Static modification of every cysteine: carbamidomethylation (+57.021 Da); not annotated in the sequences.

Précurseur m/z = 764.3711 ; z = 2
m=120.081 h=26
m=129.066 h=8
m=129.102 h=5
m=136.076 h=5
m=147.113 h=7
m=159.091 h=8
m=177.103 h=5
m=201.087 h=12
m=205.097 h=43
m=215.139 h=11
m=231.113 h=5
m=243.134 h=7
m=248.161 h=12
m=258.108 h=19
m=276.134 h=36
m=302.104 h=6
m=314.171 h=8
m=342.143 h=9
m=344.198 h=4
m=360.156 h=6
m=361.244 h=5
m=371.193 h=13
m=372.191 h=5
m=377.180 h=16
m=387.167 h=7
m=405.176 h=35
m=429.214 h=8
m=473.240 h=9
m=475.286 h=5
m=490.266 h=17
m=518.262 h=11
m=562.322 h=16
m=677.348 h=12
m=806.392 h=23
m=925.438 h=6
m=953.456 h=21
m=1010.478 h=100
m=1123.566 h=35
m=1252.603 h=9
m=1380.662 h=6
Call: FGAELGFEDSNLTK (prob. 0.99)
Mods: none; Elemental formula: C68H102N16O24; Error: +1.5 ppm; Matched intensity: 88%; Backbone bonds with an ion: 13 of 13; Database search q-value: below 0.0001; Order not shown by the fragments: none
Peak labels:
120.081,immonium F
129.066,GA internal
129.102,y(1)-H2O
147.113,y(1)
177.103,a(2)
201.087,AE internal
205.097,b(2)
215.139,LT internal
243.134,EL internal
248.161,y(2)
258.108,GAE internal
276.134,b(3)
314.171,AEL internal
361.244,y(3)
371.193,GAEL internal
377.180,a(4)
387.167,b(4)-H2O
405.176,b(4)
475.286,y(4)
490.266,a(5)
518.262,b(5)
562.322,y(5)
677.348,y(6)
806.392,y(7)
953.456,y(8)
1010.478,y(9)
1123.566,y(10)
1252.603,y(11)
1380.662,y(13)

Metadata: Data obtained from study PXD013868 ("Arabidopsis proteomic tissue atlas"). The sample is from Arabidopsis thaliana. Sample details: strain: Columbia-0; genotype: wild type. Proteins were subjected to digestion with trypsin. Run on Q Exactive HF, fragmented with HCD.